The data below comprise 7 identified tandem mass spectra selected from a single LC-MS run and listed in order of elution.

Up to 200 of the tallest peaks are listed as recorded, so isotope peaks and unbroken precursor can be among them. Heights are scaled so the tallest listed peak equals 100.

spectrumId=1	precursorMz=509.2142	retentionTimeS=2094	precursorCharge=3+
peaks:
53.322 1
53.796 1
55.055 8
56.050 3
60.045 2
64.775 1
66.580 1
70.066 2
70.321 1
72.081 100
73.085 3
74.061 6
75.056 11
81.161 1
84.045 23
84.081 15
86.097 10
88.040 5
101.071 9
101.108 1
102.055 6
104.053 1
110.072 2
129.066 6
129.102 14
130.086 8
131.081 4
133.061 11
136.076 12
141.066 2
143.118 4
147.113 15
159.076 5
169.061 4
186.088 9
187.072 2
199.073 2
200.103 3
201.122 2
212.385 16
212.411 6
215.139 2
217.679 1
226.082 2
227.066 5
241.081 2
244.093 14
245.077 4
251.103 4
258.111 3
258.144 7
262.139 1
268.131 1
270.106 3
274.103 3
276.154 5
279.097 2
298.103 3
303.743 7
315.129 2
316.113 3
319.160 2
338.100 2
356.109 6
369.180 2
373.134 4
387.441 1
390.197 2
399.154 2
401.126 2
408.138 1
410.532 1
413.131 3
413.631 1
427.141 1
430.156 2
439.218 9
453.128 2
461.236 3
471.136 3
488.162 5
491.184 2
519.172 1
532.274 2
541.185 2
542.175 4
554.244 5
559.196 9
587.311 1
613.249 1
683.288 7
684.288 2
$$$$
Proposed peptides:
1. DQEDAVGQEDYEK, firm
Theoretical neutral mass: 1524.6216 Da | Intensity explained: 68% | Bonds covered: 9 of 12 | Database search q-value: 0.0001 | Protein: ATP-binding subunit ClpA (ClpA) (FTRO_0080070, A0A3F3H4L1) | Protein positions: 351-363
Peak assignments: y1 147.11, y1++ 74.06, y2 276.15, y3 439.22, y4 554.24, y5 683.29, b2 244.09, b3 373.13, b4 488.16, b5 559.20, y1-H2O 129.10, y1-NH3 130.09, y2-H2O 258.14, b2-H2O 226.08, b2-NH3 227.07, b3-NH3 356.11, b4-NH3 471.14, b5-H2O 541.19, b5-NH3 542.18, a1 88.04, int DA-CO 159.08, int GQ 186.09, int DA 187.07, int ED 245.08, int DY-CO 251.10, int DY 279.10, int EDA-H2O 298.10, int GQE 315.13, int EDA 316.11, int EDY 408.14, int GQED 430.16, V immonium 72.08, E-H2O immonium 84.05, K-NH3 immonium 84.08, Q immonium 101.07, K immonium 101.11, E immonium 102.06, Y immonium 136.08, V immonium isotope 73.09, y5 isotope 684.29
Likely co-fragmented peptide: AKEVAQAQGLAAAGDK (3+, m/z 509.94): y2 262.14, y3 319.16, y4 390.20, y5 461.24, y6 532.27

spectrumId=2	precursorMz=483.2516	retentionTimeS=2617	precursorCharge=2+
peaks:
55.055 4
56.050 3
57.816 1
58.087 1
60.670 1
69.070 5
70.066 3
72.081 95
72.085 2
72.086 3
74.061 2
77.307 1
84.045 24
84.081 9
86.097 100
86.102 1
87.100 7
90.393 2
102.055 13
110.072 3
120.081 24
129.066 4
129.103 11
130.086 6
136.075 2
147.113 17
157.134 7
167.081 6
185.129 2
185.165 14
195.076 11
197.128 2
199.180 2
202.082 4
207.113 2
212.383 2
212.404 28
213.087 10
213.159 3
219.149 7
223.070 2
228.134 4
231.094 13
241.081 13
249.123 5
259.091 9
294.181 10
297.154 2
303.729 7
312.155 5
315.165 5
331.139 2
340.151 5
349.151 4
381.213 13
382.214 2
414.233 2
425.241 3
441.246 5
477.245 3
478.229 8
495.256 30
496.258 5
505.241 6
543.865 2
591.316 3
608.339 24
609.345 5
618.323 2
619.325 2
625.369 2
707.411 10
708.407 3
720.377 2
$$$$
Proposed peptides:
1. EEVINSFK, firm
Theoretical neutral mass: 964.4866 Da | Intensity explained: 75% | Bonds covered: 6 of 7 | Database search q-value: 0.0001 | Protein: 3-oxoacyl-ACP reductase (FTRO_0041190, A0A3F3H9A4) | Protein positions: 42-49
Peak assignments: y1 147.11, y2 294.18, y3 381.21, y4 495.26, y5 608.34, y6 707.41, b2 259.09, y1-H2O 129.10, y1-NH3 130.09, y4-H2O 477.25, y4-NH3 478.23, y5-NH3 591.32, b2-H2O 241.08, b3-H2O 340.15, a1 102.06, a2 231.09, int VI-CO 185.17, int NS 202.08, int VI 213.16, int IN 228.13, int INS-H2O 297.15, int INS 315.17, int NSF-H2O 331.14, int NSF 349.15, int VINS 414.23, V immonium 72.08, E-H2O immonium 84.05, K-NH3 immonium 84.08, L/I immonium 86.10, F immonium 120.08, L/I immonium isotope 87.10, y3 isotope 382.21, y4 isotope 496.26, y5 isotope 609.35

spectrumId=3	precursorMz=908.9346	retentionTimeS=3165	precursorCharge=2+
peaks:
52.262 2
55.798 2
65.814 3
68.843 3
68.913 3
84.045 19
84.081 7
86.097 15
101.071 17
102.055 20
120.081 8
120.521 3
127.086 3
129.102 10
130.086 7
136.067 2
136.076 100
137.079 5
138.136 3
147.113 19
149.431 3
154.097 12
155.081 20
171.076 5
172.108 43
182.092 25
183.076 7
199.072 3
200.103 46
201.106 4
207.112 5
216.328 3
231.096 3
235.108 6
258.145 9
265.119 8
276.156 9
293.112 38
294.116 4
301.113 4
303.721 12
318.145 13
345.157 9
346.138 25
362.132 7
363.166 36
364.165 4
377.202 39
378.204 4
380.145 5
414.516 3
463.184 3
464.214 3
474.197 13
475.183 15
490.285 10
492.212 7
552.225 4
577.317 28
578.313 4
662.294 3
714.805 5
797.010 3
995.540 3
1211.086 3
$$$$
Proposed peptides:
1. QAYESTFGDQISITEK, firm
Theoretical neutral mass: 1815.8527 Da | Intensity explained: 83% | Bonds covered: 8 of 15 | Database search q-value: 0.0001
Peak assignments: y1 147.11, y2 276.16, y3 377.20, y4 490.29, y5 577.32, b2 200.10, b3 363.17, b4 492.21, y1-H2O 129.10, y1-NH3 130.09, y2-H2O 258.15, b2-H2O 182.09, b2-NH3 183.08, b3-H2O 345.16, b3-NH3 346.14, b4-H2O 474.20, b4-NH3 475.18, a1 101.07, a2 172.11, a4 464.21, int AY-CO 207.11, int TE 231.10, int AY 235.11, int YE-CO 265.12, int YE 293.11, int GDQ 301.11, int YES-H2O 362.13, int YES 380.15, E-H2O immonium 84.05, K-NH3 immonium 84.08, L/I immonium 86.10, E immonium 102.06, F immonium 120.08, Y immonium 136.08, Y immonium isotope 137.08, b2 isotope 201.11, int YE isotope 294.12, b3 isotope 364.17, y3 isotope 378.20

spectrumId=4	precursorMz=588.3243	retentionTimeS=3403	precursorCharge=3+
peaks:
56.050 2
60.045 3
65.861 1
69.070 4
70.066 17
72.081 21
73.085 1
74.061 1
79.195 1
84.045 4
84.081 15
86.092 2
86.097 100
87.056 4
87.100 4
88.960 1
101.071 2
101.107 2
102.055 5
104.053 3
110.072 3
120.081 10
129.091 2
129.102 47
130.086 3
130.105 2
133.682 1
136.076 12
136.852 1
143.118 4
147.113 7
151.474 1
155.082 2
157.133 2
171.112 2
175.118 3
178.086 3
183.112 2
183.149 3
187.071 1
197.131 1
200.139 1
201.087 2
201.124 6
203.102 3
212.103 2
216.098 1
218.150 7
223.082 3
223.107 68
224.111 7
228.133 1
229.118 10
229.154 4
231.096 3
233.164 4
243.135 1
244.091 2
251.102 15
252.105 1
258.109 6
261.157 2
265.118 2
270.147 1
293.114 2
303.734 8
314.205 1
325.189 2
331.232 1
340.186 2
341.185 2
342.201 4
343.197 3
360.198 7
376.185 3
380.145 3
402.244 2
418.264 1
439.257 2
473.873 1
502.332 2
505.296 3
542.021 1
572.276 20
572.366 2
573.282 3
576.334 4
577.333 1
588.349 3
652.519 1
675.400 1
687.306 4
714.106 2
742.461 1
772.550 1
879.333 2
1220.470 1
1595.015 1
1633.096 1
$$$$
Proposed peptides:
1. SYEAGIKPIEVASSIAK, firm
Theoretical neutral mass: 1761.9513 Da | Intensity explained: 72% | Bonds covered: 9 of 16 | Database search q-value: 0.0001 | Protein: Threonine--tRNA ligase (thrS, A0A3F3GWV5) | Protein positions: 15-31
Peak assignments: y1 147.11, y1++ 74.06, y2 218.15, y3 331.23, y4 418.26, y5 505.30, y6 576.33, y7 675.40, b2 251.10, b3 380.15, y1-H2O 129.10, y1-NH3 130.09, y2-H2O 200.14, y2-NH3 201.12, y3-NH3 314.21, a1 60.05, a2 223.11, int GI-CO 143.12, int GI 171.11, int EA 201.09, int EV 229.12, int IE 243.14, int EAG 258.11, int YE-CO 265.12, int YE 293.11, int PIE 340.19, int IEV 342.20, int PIEV 439.26, P immonium 70.07, V immonium 72.08, E-H2O immonium 84.05, K-NH3 immonium 84.08, L/I immonium 86.10, K immonium 101.11, E immonium 102.06, Y immonium 136.08, V immonium isotope 73.09, L/I immonium isotope 87.10, y1-H2O isotope 130.11, a2 isotope 224.11, b2 isotope 252.11, y6 isotope 577.33

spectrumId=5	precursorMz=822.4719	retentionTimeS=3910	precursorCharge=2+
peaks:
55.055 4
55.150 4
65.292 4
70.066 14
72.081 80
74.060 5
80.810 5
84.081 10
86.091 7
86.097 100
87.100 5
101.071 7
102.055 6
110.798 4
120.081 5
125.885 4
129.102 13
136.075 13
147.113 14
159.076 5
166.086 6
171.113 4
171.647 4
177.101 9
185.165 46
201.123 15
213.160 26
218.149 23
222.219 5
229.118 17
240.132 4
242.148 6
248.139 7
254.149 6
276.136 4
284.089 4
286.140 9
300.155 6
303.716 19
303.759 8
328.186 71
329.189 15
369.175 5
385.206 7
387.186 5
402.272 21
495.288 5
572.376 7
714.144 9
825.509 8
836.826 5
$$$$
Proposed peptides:
1. VLDLGTGYGPVGIAIAK, good
Theoretical neutral mass: 1642.9294 Da | Intensity explained: 77% | Bonds covered: 7 of 16 | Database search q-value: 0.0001
Peak assignments: y1 147.11, y2 218.15, y4 402.27, y6 572.38, y9 825.51, b2 213.16, b3 328.19, y1-H2O 129.10, y2-NH3 201.12, a2 185.17, int GT 159.08, int LG 171.11, int LD 229.12, int GIA 242.15, int GPV 254.15, int DLG 286.14, int DLGT 387.19, P immonium 70.07, V immonium 72.08, T immonium 74.06, K-NH3 immonium 84.08, L/I immonium 86.10, Y immonium 136.08, L/I immonium isotope 87.10, b3 isotope 329.19

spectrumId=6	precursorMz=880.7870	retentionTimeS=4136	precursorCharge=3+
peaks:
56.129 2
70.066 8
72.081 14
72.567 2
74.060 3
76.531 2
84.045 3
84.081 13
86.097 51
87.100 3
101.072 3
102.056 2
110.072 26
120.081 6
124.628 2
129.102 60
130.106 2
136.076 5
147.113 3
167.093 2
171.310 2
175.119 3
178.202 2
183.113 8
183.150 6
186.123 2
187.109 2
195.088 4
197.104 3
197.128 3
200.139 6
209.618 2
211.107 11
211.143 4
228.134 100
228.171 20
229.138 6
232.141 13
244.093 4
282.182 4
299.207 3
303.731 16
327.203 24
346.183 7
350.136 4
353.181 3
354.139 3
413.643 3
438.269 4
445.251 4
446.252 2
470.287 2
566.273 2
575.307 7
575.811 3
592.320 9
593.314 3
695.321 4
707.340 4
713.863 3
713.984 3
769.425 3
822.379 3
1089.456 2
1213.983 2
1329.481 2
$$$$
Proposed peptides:
1. LNVKPLMSHELTLDQVDDFVNGR, good
Theoretical neutral mass: 2639.3377 Da | Intensity explained: 70% | Bonds covered: 9 of 22 | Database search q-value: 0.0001 | Protein: Threonine dehydrogenase or Mannitol dehydrogenase (Mdh) (FTRO_0013510, A0A3F3GZ18) | Protein positions: 300-322
Peak assignments: y1 175.12, y2 232.14, y3 346.18, y4 445.25, y5 592.32, y7 822.38, b2 228.13, b3 327.20, b10++ 575.31, b2-NH3 211.11, b4-NH3 438.27, a2 200.14, a3 299.21, int PL-CO 183.15, int PL 211.14, int VK 228.17, int DQ 244.09, int SHE 354.14, int PLMSH 566.27, int PLMSHE 695.32, P immonium 70.07, V immonium 72.08, T immonium 74.06, E-H2O immonium 84.05, K-NH3 immonium 84.08, L/I immonium 86.10, Q immonium 101.07, E immonium 102.06, H immonium 110.07, F immonium 120.08, L/I immonium isotope 87.10, b2 isotope 229.14, y4 isotope 446.25, b10++ isotope 575.81

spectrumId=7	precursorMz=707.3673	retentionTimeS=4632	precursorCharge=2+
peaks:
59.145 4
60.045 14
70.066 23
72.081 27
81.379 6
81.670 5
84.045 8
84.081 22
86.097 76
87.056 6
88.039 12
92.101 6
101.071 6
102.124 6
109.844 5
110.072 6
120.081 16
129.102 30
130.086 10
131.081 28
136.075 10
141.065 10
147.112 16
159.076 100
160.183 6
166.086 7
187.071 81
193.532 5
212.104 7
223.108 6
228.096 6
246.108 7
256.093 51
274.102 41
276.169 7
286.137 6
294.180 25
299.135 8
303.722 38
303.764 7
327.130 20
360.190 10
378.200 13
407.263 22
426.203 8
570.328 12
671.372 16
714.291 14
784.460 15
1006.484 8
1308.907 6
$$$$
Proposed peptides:
1. DASADGILTYLFK, firm
Theoretical neutral mass: 1412.7187 Da | Intensity explained: 70% | Bonds covered: 8 of 12 | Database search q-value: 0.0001 | Protein: DNA topoisomerase 4 subunit A (parC, A0ABN9YJ13) | Protein positions: 306-318
Peak assignments: y1 147.11, y2 294.18, y3 407.26, y4 570.33, y5 671.37, y6 784.46, b2 187.07, b3 274.10, y1-H2O 129.10, y1-NH3 130.09, y2-H2O 276.17, b3-H2O 256.09, b4-H2O 327.13, a1 88.04, a2 159.08, a3 246.11, int DGI 286.14, int LTY-H2O 360.19, int LTY 378.20, S immonium 60.05, K-NH3 immonium 84.08, L/I immonium 86.10, F immonium 120.08, Y immonium 136.08

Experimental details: organism=Fructobacillus tropaeoli. The study examines how the lactic acid bacterium Fructobacillus tropaeoli CRL 2034 makes selenoproteins. Cells were grown with 0 or 5 ppm selenium, and their cell-free extracts were separated by size-exclusion chromatography with selenium detection by ICP-MS. The main selenium peak was then digested and analysed by shotgun proteomics. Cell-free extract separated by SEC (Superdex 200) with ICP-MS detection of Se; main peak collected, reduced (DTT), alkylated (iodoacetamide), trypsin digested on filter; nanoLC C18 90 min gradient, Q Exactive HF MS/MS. Experimental condition: strain: CRL 2034; material: cell-free extract; medium: MRSf; time: 24 h growth; extract: size-exclusion chromatography selenium peak fraction, trypsin digest. Proteins were subjected to digestion with trypsin. Instrument used: Q Exactive HF. Fragmentation used: HCD.